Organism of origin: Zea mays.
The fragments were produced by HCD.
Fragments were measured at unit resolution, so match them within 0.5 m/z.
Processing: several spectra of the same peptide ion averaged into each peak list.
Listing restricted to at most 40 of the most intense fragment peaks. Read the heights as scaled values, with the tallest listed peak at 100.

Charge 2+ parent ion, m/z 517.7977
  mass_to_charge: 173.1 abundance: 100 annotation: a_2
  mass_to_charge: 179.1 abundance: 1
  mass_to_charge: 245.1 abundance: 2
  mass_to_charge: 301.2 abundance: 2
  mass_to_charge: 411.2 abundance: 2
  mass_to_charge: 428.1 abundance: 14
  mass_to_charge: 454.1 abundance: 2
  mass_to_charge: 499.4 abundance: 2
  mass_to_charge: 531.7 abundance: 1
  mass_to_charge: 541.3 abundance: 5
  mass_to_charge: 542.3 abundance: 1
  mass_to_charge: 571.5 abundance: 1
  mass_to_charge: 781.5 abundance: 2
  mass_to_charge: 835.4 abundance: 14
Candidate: SLDALQIFK [60%] / none of these [40%]